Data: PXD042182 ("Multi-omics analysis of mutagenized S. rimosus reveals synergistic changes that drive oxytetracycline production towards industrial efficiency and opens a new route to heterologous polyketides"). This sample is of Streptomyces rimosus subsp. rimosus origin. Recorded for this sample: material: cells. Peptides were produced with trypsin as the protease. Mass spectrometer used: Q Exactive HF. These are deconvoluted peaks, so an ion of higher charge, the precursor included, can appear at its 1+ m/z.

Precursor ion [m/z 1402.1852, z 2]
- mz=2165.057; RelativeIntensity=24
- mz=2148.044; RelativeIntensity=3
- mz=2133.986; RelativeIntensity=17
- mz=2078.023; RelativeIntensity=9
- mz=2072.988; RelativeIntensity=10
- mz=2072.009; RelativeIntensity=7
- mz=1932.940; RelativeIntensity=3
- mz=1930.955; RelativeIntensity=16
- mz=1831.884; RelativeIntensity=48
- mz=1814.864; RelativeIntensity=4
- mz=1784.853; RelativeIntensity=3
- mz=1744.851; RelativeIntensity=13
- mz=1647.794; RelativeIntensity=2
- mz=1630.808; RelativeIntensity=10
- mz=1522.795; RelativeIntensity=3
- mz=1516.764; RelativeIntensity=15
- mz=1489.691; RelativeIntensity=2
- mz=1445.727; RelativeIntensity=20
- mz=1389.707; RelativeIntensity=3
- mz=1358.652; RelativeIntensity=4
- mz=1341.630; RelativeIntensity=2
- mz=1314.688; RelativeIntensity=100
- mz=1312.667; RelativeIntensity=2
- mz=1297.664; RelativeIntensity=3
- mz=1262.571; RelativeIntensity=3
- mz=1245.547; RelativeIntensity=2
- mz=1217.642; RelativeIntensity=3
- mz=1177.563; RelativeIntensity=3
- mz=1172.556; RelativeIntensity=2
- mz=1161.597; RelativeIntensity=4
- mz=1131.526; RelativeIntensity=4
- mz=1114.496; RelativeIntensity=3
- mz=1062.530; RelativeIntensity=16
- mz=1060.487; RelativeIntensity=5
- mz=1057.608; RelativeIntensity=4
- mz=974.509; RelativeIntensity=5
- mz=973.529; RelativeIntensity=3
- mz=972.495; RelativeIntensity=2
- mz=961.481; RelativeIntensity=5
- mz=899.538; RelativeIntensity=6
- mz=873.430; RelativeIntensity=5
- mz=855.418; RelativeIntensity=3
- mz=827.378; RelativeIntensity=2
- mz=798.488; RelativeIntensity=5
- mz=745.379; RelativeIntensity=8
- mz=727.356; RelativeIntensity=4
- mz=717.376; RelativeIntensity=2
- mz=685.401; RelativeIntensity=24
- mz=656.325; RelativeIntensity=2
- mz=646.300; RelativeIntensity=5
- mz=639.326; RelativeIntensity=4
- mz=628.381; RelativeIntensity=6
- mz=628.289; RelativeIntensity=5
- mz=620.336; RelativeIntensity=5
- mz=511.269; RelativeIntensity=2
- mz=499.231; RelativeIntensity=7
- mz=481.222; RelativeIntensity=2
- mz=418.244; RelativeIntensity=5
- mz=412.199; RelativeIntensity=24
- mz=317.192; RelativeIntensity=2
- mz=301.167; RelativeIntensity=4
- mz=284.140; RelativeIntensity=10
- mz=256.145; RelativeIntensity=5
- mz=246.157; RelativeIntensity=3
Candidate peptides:
1. AGVPWQSFVSNNAMPC[+57.0215]GTTIGPITAAR - very high
Elemental formula: C122H191N35O37S2
Precursor error: -0.8 ppm
Matched intensity: 74%
Backbone bonds with an ion: 19 of 26
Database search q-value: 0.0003
Taxon: Streptomyces rimosus
Observed mass: 2802.356 Da
Fragment annotation: {"y13": 1314.688, "y18": 1831.884, "internal PWQ": 412.199, "y7": 685.401, "y21": 2165.057, "y14": 1445.727, "y19": 1930.955, "y15": 1516.764, "y17": 1744.851, "y16": 1630.808, "internal PW": 284.140, "y20": 2078.023, "internal PWQS": 499.231, "y6": 628.381, "y9": 899.538, "internal PW-CO": 256.145, "y8": 798.488, "internal PWQSF": 646.300, "y4": 418.244, "b8": 873.430, "b13": 1358.652, "b6": 639.326, "y11": 1057.608, "y18-NH3": 1814.864, "y13-NH3": 1297.664, "y21-NH3": 2148.044, "y12": 1217.642, "b8-H2O": 855.418, "y2": 246.157, "b13-NH3": 1341.630, "b9": 972.495, "b5": 511.269, "b14": 1489.691, "y3": 317.192}